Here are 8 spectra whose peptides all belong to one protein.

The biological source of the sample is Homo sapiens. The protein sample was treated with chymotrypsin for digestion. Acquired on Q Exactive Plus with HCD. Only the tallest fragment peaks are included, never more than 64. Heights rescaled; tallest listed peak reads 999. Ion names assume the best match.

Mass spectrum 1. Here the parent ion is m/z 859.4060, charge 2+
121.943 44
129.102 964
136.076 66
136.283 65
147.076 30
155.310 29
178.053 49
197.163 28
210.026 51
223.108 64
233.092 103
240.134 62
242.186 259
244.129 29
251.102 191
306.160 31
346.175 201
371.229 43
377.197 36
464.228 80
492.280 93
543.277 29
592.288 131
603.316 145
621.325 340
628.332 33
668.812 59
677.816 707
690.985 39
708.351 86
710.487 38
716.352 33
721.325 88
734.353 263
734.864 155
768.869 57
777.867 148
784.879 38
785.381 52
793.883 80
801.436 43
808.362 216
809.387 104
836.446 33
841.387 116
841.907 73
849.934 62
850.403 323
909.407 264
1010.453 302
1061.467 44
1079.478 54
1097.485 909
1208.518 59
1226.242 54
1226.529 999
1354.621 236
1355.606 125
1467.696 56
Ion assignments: 306.160 [y2] | 377.197 [y3] | 464.228 [y4] | 592.288 [y5] | 721.325 [y6] | 808.362 [y7] | 909.407 [y8] | 1010.453 [y9] | 1097.485 [y10] | 1226.529 [y11] | 1354.621 [y12] | 677.816 [y12^2+] | 1467.696 [y13] | 734.353 [y13^2+] | 777.867 [y14^2+] | 251.102 [b2] | 492.280 [b4] | 621.325 [b5] | 708.351 [b6] | 784.879 [b14^2+] | 1079.478 [y10-H2O] | 1208.518 [y11-H2O] | 668.812 [y12-H2O^2+] | 768.869 [y14-H2O^2+] | 233.092 [b2-H2O] | 346.175 [b3-H2O] | 603.316 [b5-H2O] | 223.108 [a2] | 850.403 [precursor-H2O^2+] | 242.186 [LK internal] | 371.229 [LKE internal] | 136.076 [imm Y] | 785.381 [b14^2+ isotope]
First choice: YSLKESTTSEQSARM
How sure: 99%
Not ruled out: none found

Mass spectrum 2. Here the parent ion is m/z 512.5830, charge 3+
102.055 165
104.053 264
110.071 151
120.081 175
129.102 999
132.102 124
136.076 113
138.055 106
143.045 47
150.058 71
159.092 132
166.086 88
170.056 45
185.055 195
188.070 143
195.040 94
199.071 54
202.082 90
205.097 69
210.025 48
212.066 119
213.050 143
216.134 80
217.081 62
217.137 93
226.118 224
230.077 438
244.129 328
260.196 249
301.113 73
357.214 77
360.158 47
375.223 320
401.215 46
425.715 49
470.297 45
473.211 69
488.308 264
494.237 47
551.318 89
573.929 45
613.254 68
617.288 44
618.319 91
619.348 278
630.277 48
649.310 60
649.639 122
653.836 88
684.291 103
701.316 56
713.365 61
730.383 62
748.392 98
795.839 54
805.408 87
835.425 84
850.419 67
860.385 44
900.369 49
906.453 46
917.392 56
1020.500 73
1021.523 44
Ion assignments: 132.102 [y1] | 260.196 [y2] | 375.223 [y3] | 488.308 [y4] | 619.348 [y5] | 748.392 [y6] | 835.425 [y7] | 906.453 [y8] | 1020.500 [y9] | 618.319 [y11^2+] | 653.836 [y12^2+] | 230.077 [b2] | 301.113 [b3] | 630.277 [b6] | 701.316 [b7] | 917.392 [b9] | 357.214 [y3-H2O] | 470.297 [y4-H2O] | 730.383 [y6-H2O] | 212.066 [b2-H2O] | 213.050 [b2-NH3] | 613.254 [b6-NH3] | 684.291 [b7-NH3] | 900.369 [b9-NH3] | 202.082 [a2] | 199.071 [SE-H2O internal] | 216.134 [SK internal] | 217.081 [SE internal] | 244.129 [DK internal] | 360.158 [MID internal] | 401.215 [NASK internal] | 102.055 [imm E] | 104.053 [imm M]
First choice: DNASKNASEMIDKL
How sure: 99%
Not ruled out: none found

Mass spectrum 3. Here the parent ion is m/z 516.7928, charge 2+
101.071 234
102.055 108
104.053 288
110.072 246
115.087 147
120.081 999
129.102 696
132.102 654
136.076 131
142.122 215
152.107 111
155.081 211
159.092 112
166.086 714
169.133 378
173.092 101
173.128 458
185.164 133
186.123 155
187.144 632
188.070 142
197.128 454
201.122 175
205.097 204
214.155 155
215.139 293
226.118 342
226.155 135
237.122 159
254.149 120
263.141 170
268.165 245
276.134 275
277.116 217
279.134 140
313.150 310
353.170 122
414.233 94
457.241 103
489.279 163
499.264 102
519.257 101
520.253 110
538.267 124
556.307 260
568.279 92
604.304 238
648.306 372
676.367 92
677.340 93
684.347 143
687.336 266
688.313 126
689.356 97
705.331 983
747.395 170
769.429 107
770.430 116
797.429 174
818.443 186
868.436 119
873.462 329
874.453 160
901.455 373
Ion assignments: 132.102 [y1] | 263.141 [y2] | 676.367 [y6] | 747.395 [y7] | 818.443 [y8] | 215.139 [b2] | 414.233 [b5] | 770.430 [b8] | 197.128 [b2-H2O] | 268.165 [b3-H2O] | 187.144 [a2] | 102.055 [imm E] | 104.053 [imm M]
First choice: LTAAGKEVML
How sure: 99%
Not ruled out: none found

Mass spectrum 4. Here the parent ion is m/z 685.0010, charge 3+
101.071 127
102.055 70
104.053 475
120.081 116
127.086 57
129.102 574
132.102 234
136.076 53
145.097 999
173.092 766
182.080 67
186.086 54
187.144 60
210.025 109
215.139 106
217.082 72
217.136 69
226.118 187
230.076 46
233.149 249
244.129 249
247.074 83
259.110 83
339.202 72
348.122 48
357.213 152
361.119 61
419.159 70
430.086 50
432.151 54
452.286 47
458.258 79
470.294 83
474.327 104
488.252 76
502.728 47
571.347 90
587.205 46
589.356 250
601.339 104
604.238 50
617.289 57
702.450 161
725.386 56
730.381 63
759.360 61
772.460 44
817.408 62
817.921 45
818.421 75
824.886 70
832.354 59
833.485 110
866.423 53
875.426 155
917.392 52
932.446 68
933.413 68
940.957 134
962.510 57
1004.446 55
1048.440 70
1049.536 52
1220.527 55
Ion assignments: 132.102 [y1] | 233.149 [y2] | 474.327 [y4] | 589.356 [y5] | 702.450 [y6] | 833.485 [y7] | 962.510 [y8] | 1049.536 [y9] | 725.386 [y13^2+] | 817.921 [y15^2+] | 875.426 [y16^2+] | 940.957 [y17^2+] | 173.092 [b2] | 419.159 [b4] | 604.238 [b6] | 933.413 [b9] | 1004.446 [b10] | 502.728 [b10^2+] | 1220.527 [b12] | 215.139 [y2-H2O] | 571.347 [y5-H2O] | 866.423 [y16-H2O^2+] | 932.446 [y17-NH3^2+] | 587.205 [b6-NH3] | 145.097 [a2] | 186.086 [NA internal] | 217.082 [SE internal] | 230.076 [DN internal] | 244.129 [DK internal] | 247.074 [MD internal] | 348.122 [SEM internal] | 357.213 [IDK internal] | 361.119 [MDN internal] | 432.151 [AMDN internal] | 458.258 [DKLT internal] | 470.294 [IDKL internal] | 488.252 [MIDK internal] | 102.055 [imm E] | 104.053 [imm M] | 818.421 [y15^2+ isotope]
First choice: TAMDNASKNASEMIDKLTL
How sure: 99%
Not ruled out: none found

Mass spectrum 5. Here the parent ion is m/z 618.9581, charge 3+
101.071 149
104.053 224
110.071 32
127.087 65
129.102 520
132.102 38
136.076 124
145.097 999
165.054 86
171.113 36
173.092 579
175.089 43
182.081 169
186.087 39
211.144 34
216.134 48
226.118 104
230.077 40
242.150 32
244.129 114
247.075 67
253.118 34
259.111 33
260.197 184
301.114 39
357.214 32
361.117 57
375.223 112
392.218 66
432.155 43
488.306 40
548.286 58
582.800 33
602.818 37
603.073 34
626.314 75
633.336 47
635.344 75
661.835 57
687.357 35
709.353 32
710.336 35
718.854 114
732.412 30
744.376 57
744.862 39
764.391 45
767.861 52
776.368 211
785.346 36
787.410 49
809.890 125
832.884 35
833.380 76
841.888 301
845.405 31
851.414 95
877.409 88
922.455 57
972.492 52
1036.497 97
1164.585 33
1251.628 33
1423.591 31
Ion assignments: 132.102 [y1] | 260.197 [y2] | 375.223 [y3] | 488.306 [y4] | 635.344 [y5] | 764.391 [y6] | 851.414 [y7] | 922.455 [y8] | 1036.497 [y9] | 1164.585 [y10] | 582.800 [y10^2+] | 1251.628 [y11] | 626.314 [y11^2+] | 661.835 [y12^2+] | 718.854 [y13^2+] | 776.368 [y14^2+] | 841.888 [y15^2+] | 877.409 [y16^2+] | 173.092 [b2] | 357.214 [y3-H2O] | 972.492 [y9-CH4SO] | 710.336 [y13-NH3^2+] | 767.861 [y14-NH3^2+] | 809.890 [y15-CH4SO^2+] | 832.884 [y15-H2O^2+] | 833.380 [y15-NH3^2+] | 845.405 [y16-CH4SO^2+] | 145.097 [a2] | 186.087 [NA internal] | 216.134 [SK internal] | 230.077 [DN internal] | 244.129 [DK internal] | 247.075 [MD internal] | 301.114 [DNA internal] | 361.117 [MDN internal] | 432.155 [AMDN internal] | 104.053 [imm M]
First choice: TAMDNASKNASEM[Oxidation]IDKL
How sure: 99%
Not ruled out: none found

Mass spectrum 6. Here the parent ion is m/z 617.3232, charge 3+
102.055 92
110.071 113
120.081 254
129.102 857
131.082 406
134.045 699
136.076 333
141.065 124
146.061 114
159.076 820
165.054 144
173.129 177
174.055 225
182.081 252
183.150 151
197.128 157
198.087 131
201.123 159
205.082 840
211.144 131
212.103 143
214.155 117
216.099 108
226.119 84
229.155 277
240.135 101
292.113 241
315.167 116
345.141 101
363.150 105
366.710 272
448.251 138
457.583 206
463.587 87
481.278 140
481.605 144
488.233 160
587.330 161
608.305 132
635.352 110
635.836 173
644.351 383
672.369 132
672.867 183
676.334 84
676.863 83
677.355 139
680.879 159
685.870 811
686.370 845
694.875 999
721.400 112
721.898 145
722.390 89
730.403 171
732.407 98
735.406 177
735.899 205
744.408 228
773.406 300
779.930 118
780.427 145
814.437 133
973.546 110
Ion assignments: 134.045 [y1] | 205.082 [y2] | 292.113 [y3] | 363.150 [y4] | 488.233 [b4] | 973.546 [b8] | 587.330 [b10^2+] | 644.351 [b11^2+] | 694.875 [b12^2+] | 744.408 [b13^2+] | 779.930 [b14^2+] | 345.141 [y4-H2O] | 672.867 [y13-H2O^2+] | 635.352 [b11-H2O^2+] | 635.836 [b11-NH3^2+] | 685.870 [b12-H2O^2+] | 686.370 [b12-NH3^2+] | 735.406 [b13-H2O^2+] | 735.899 [b13-NH3^2+] | 814.437 [b15-H2O^2+] | 131.082 [AS-CO internal] | 141.065 [AS-H2O internal] | 159.076 [AS internal] | 173.129 [SL-CO internal] | 183.150 [PI-CO internal] | 198.087 [NT-H2O internal] | 201.123 [SL internal] | 211.144 [PI internal] | 216.099 [NT internal] | 315.167 [SLN internal] | 672.369 [PIFSLN internal] | 102.055 [imm E] | 120.081 [imm F] | 780.427 [b14^2+ isotope]
First choice: KTEEKPIFSLNTVASAD
How sure: 99%
Not ruled out: none found

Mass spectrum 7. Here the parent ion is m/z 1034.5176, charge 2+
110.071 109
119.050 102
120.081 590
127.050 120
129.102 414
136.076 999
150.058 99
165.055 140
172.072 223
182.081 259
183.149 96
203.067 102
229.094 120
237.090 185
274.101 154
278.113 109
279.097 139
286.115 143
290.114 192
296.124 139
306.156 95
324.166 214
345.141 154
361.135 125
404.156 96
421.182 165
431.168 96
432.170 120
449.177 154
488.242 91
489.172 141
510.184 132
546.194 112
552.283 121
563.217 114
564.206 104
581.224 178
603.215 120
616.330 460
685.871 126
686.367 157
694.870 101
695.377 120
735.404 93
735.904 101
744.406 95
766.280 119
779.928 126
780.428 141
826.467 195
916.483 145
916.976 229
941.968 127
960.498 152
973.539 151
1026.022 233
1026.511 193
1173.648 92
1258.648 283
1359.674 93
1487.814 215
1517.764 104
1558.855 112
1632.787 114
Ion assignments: 150.058 [y1] | 237.090 [y2] | 510.184 [y5] | 581.224 [y6] | 488.242 [b4] | 616.330 [b5] | 826.467 [b7] | 973.539 [b8] | 1173.648 [b10] | 694.870 [b12^2+] | 1487.814 [b13] | 744.406 [b13^2+] | 1558.855 [b14] | 779.928 [b14^2+] | 916.483 [b17^2+] | 563.217 [y6-H2O] | 695.377 [b6-H2O] | 685.871 [b12-H2O^2+] | 686.367 [b12-NH3^2+] | 735.404 [b13-H2O^2+] | 735.904 [b13-NH3^2+] | 1026.022 [precursor-NH3^2+] | 274.101 [SAD internal] | 345.141 [ASAD internal] | 361.135 [SADS internal] | 120.081 [imm F] | 780.428 [b14^2+ isotope] | 916.976 [b17^2+ isotope]
First choice: KTEEKPIFSLNTVASADSM
How sure: 99%
Not ruled out: none found

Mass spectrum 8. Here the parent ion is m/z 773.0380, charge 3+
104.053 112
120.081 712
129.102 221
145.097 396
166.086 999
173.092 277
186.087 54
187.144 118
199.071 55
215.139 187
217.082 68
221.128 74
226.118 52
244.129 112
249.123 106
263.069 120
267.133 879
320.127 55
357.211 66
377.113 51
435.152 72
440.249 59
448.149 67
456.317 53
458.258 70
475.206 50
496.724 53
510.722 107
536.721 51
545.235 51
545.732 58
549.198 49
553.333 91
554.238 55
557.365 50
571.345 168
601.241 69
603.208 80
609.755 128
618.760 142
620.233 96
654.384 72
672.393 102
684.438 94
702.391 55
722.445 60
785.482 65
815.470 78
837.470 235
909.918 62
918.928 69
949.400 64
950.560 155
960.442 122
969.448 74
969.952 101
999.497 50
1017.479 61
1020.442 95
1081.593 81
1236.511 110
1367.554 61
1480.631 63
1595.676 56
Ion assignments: 166.086 [y1] | 267.133 [y2] | 722.445 [y6] | 837.470 [y7] | 950.560 [y8] | 1081.593 [y9] | 999.497 [y18^2+] | 173.092 [b2] | 320.127 [b3] | 435.152 [b4] | 549.198 [b5] | 620.233 [b6] | 949.400 [b9] | 475.206 [b9^2+] | 1020.442 [b10] | 510.722 [b10^2+] | 554.238 [b11^2+] | 1236.511 [b12] | 618.760 [b12^2+] | 1367.554 [b13] | 1480.631 [b14] | 1595.676 [b15] | 918.928 [b17^2+] | 969.448 [b18^2+] | 249.123 [y2-H2O] | 603.208 [b6-NH3] | 545.235 [b11-H2O^2+] | 545.732 [b11-NH3^2+] | 609.755 [b12-H2O^2+] | 909.918 [b17-H2O^2+] | 960.442 [b18-H2O^2+] | 1017.479 [b19-NH3^2+] | 145.097 [a2] | 186.087 [NA internal] | 187.144 [LT-CO internal] | 199.071 [SE-H2O internal] | 215.139 [LT internal] | 217.082 [SE internal] | 244.129 [DK internal] | 263.069 [M[Oxidation]D internal] | 357.211 [IDK internal] | 377.113 [M[Oxidation]DN internal] | 448.149 [AM[Oxidation]DN internal] | 456.317 [KLTL internal] | 458.258 [DKLT internal] | 104.053 [imm M] | 120.081 [imm F] | 969.952 [b18^2+ isotope]
First choice: TAM[Oxidation]DNASKNASEMIDKLTLTF
How sure: 99%
Not ruled out: none found

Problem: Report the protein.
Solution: ATP synthase F(1) complex subunit gamma, mitochondrial (ATP5F1C, P36542).

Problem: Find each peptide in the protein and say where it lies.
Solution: LTAAGKEVML (121-130), KTEEKPIFSLNTVASAD (197-213), KTEEKPIFSLNTVASADSM (197-215), YSLKESTTSEQSARM (240-254), TAMDNASKNASEMIDKL (255-271), TAMDNASKNASEMIDKLTL (255-273), TAMDNASKNASEMIDKLTLTF (255-275), DNASKNASEMIDKL (258-271).

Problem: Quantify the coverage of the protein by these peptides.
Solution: Coverage 22% (65/298 residues).